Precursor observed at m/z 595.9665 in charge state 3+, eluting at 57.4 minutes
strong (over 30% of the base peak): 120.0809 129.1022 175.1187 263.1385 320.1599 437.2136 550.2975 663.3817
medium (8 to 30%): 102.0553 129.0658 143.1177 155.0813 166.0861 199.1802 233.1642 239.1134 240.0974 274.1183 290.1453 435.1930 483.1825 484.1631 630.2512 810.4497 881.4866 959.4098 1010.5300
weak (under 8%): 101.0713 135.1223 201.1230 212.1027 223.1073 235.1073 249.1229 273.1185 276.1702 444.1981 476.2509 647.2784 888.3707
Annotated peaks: y1 at 175.1187 | y2 at 290.1453 | y3 at 437.2136 | y4 at 550.2975 | y5 at 663.3817 | y6 at 810.4497 | y7 at 881.4866 | y8 at 1010.5300 | y2-NH3 at 273.1185 | b2-H2O at 239.1134 | b2-NH3 at 240.0974 | b4-H2O at 483.1825 | b4-NH3 at 484.1631 | b5-H2O at 630.2512 | b7-NH3 at 888.3707 | b7-H2O 2+ at 444.1981 | b8-NH3 at 959.4098 | a1 at 101.0713 | internal-FK at 276.1702 | internal-FKEA at 476.2509 | immonium E at 102.0553 | immonium F at 120.0809
Peptide: QQEDFKEAFLLFDR, 0.99
Modifications: none | Theoretical neutral mass: 1784.8733 Da | Mass error: +2.4 ppm | Intensity explained: 60% | Backbone bonds with an ion: 8 of 13 | Source protein: Myosin light chain 1/3, skeletal muscle isoform (Myl1, P05977) | Protein positions: 45-58 | Species: Mus musculus | Observed mass: 1784.878 Da | Termini: one end was not made by the enzyme

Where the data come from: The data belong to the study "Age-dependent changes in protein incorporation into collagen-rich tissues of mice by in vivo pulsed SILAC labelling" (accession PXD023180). Taxonomy: Mus musculus. Experimental condition: treatment: pulsed SILAC heavy lysine diet. The proteins had been digested by trypsin. Precursors were fragmented using HCD.